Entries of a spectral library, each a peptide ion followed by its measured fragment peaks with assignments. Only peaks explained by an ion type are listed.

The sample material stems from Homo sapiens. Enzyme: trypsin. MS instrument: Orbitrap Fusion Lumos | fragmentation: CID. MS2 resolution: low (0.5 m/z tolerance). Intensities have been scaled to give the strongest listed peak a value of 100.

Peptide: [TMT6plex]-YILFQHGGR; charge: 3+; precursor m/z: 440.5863
175.1 3 y1
213.7 20 y4++
232.1 3 y2
289.2 50 y3
351.3 15 y6++
383.8 6 b4++
393.3 4 b1
407.7 4 y7++
426.2 94 y4
427.2 8 y4 isotope
435.0 55 precursor-H2O+++
506.4 35 b2
507.5 8 b2 isotope
516.5 15 b6++
537.3 14 y5-NH3
538.2 2 y5-NH3 isotope
544.8 3 b7++
554.4 33 y5
555.3 3 y5 isotope
573.5 2 b8++
619.5 100 b3
620.4 9 b3 isotope
701.4 12 y6
766.6 31 b4
767.5 5 b4 isotope
894.6 27 b5
895.6 4 b5 isotope
How sure: 0.99

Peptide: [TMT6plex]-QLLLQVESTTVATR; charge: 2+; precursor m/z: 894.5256
330.3 20 a1 or y3-NH3
358.3 73 b1
359.3 22 b1 isotope
443.4 18 a2
471.4 83 b2
472.4 35 b2 isotope
584.5 100 b3
697.5 92 b4
735.5 68 y7
825.6 74 b5
846.6 15 y8-H2O
864.4 79 y8
865.6 45 y8 isotope
924.7 39 b6
963.6 49 y9
1035.6 15 b7-H2O
1053.7 38 b7
1073.7 15 y10-H2O
1074.7 30 y10-NH3
1075.6 19 y10-NH3 isotope
1091.7 68 y10
1204.8 74 y11
1224.8 20 b9-NH3
1317.9 37 y12
1325.8 17 b10-NH3
1424.9 24 b11-NH3
1430.9 22 y13
How sure: 0.99

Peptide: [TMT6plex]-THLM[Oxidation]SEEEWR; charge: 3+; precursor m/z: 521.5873
234.7 7 b2++
291.2 42 b3++
361.3 60 y2
364.7 38 b4++
408.3 6 b5++
440.3 5 a2
463.8 13 b6-H2O++
468.3 100 b2
469.3 8 b2 isotope
472.8 18 b6++
491.6 15 y7++
515.6 66 precursor-H2O+++
537.3 20 b7++
548.3 20 y8++
581.4 30 b3
592.9 11 b8-H2O++
601.9 64 b8++
619.4 17 y4
694.9 8 b9++
728.5 5 b4
748.4 11 y5
835.4 50 y6
982.5 22 y7
How sure: 0.99

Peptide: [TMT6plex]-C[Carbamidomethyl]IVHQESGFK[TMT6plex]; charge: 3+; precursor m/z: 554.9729
370.3 24 b4++
376.3 41 y1
377.3 5 y1 isotope
434.3 74 b5++
462.8 11 y6++
475.4 5 a2
498.8 100 b6++
503.4 9 b2
523.2 35 y2
531.4 24 y7++
533.3 20 b7-H2O++
542.4 28 b7++
549.2 99 precursor-H2O+++
561.8 8 b8-H2O++
570.8 15 b8++
580.4 41 y3
602.4 44 b3
603.3 9 b3 isotope
644.4 14 b9++
667.5 76 y4
668.5 7 y4 isotope
711.4 6 a4
739.4 58 b4
740.4 7 b4 isotope
778.4 8 y5-H2O
796.5 51 y5
797.5 4 y5 isotope
907.5 5 y6-NH3
924.5 11 y6
How sure: 0.99

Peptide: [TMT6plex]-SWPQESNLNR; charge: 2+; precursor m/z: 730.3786
272.1 3 y2-NH3
317.2 23 b1
475.3 21 a2
479.4 2 y8++
485.3 10 b2-H2O
503.4 47 b2
516.3 3 y4
585.4 2 y5-H2O
586.4 9 y5-NH3
603.4 37 y5
700.5 5 a4
715.5 5 y6-NH3
721.7 53 precursor-H2O++
829.5 6 a5
857.5 34 b5
860.4 4 y7
939.5 2 y8-H2O
940.6 5 y8-NH3
944.5 7 b6
957.5 100 y8
958.6 5 y8 isotope
1058.5 11 b7
1126.6 2 y9-NH3
1143.6 29 y9
1144.6 2 y9 isotope
1171.7 11 b8
1285.7 16 b9
1286.6 3 b9 isotope
How sure: 0.99

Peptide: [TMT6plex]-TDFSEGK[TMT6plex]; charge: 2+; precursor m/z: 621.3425
303.3 4 a1
331.3 9 b1
376.3 15 y1
377.3 3 y1 isotope
428.3 3 b2-H2O
433.3 50 y2
446.3 99 b2
544.4 3 y3-H2O
562.4 11 y3
593.3 37 b3
594.4 12 b3 isotope
612.4 49 precursor-H2O++
649.4 24 y4
680.4 11 b4
778.4 3 y5-H2O
781.5 4 a5
791.5 3 b5-H2O
796.5 100 y5
809.5 39 b5
866.5 11 b6
893.5 4 y6-H2O
911.6 23 y6
How sure: 0.99